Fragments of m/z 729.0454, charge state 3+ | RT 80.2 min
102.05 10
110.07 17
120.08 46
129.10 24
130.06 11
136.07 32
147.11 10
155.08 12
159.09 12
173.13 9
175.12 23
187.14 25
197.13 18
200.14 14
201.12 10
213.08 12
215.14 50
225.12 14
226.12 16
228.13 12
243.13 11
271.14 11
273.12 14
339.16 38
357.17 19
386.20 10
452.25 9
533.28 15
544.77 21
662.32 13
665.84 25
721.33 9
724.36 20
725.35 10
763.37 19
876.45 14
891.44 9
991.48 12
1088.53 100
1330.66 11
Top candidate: ELNLSNAIK(gg)PDLTEWTAR 0.99
Mods: a diglycine remnant of ubiquitin on K9 | Chemical formula: C95H153N27O32 | Mass error: -1.4 ppm | Share of listed intensity explained: 67% | Bond coverage: 10 of 17 | Precursor neutral mass: 2184.114 Da | Residues whose order the peaks leave open: E1-L2, L4-I8, W15-A17
Assignments: [(1088.53, "y9"), (215.14, "a2"), (339.16, "b3-H2O"), (665.84, "y10++"), (175.12, "y1"), (544.77, "y9++"), (724.36, "b7-H2O"), (357.17, "b3"), (763.37, "y6"), (533.28, "y4"), (876.45, "y7"), (273.12, "internal-SNA"), (225.12, "b2-H2O"), (200.14, "internal-LN-CO"), (662.32, "y5"), (159.09, "immonium W"), (213.08, "internal-PD"), (228.13, "internal-LN"), (991.48, "y8"), (243.13, "b2"), (1330.66, "y10"), (102.05, "a1"), (201.12, "internal-LS"), (386.20, "internal-LSNA"), (173.13, "internal-LS-CO"), (452.25, "b4-H2O")]

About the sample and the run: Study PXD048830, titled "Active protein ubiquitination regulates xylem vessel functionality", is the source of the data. The sample was prepared from Arabidopsis thaliana. Arabidopsis seedlings carrying inducible VND7-VP16-GR, vector control, and seiv6 or seiv9 suppressor mutants were treated with dexamethasone or DMSO for 6 h. Ubiquitinated peptides were enriched and profiled to see how VND7 induction changes ubiquitination and how seiv mutations disturb it. Recorded for this sample: material: seedling; treatment: dexamethasone (DEX); dose: 10 uM; time: 6 h; medium: Murashige and Skoog medium; extract: ubiquitin remnant (K-ε-GG) peptide immunoprecipitation. The protein sample was treated with trypsin for digestion. Fragmentation by HCD; spectra measured on Q Exactive Plus.